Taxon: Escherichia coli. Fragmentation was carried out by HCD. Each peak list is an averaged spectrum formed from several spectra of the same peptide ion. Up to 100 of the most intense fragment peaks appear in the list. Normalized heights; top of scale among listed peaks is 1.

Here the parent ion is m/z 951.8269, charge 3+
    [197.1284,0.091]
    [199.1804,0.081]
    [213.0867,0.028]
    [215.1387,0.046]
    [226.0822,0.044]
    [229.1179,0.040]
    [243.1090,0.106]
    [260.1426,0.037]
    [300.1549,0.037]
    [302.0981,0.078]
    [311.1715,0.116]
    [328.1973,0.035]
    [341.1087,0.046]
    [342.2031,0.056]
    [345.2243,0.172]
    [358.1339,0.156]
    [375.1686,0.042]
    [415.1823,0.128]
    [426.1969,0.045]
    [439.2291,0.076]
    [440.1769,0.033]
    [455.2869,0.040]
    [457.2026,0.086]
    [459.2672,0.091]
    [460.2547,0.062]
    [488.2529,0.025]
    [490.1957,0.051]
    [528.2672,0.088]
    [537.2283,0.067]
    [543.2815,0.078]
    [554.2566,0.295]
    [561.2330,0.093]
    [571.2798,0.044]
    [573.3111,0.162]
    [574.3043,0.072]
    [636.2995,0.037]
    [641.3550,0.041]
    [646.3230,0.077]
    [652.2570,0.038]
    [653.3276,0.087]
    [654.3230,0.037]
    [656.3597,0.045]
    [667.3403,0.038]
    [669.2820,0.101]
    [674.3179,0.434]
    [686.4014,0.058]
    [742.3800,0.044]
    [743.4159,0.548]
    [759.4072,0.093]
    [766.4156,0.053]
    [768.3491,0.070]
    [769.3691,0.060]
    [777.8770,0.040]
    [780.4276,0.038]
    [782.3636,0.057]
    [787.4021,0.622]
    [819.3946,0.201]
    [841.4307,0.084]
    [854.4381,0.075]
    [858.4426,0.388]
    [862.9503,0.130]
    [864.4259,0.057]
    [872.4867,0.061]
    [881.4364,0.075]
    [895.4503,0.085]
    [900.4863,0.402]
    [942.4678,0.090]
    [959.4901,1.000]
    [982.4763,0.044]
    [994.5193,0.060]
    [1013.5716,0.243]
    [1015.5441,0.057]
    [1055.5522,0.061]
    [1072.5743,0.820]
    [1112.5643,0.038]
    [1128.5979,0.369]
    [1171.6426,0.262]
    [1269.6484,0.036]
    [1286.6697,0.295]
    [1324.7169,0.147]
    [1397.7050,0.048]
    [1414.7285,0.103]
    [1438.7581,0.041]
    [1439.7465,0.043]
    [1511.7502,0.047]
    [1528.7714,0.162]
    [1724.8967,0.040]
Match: MKDDAIIILDPVN(deam)QDVITDGLNNGIR, secure
Formula: C122H205N33O43S
Theoretical neutral mass: 2852.4590 Da
Matched intensity: 69%
Backbone bonds with an ion: 20 of 25
From protein: Aspartate-semialdehyde dehydrogenase (asd, P0A9Q9)
Residues the ladder does not order: M1-K2, P11-V12, G20-L21, G24-R26
Interpreted peaks:
197.1284	int. PV
213.0867	int. DP
215.1387	int. IT
229.1179	int. LD
260.1426	b2
300.1549	int. DAI
302.0981	int. DDA
328.1973	y3-NH3
342.2031	int. ILD
345.2243	y3
375.1686	b3
415.1823	int. DDAI
455.2869	int. IILD
459.2672	y4
490.1957	b4
561.2330	b5
573.3111	y5
574.3043	y5 13C
646.3230	a6
674.3179	b6
743.4159	y7
759.4072	a7
787.4021	b7
854.4381	y16-H2O(2+)
858.4426	y8
872.4867	a8
900.4863	b8
942.4678	y9-NH3
959.4901	y9
1013.5716	b9
1055.5522	y10-NH3
1072.5743	y10
1128.5979	b10
1171.6426	y11
1269.6484	y12-NH3
1286.6697	y12
1324.7169	b12
1397.7050	y13-NH3
1414.7285	y13
1439.7465	b13
1511.7502	y14-H2O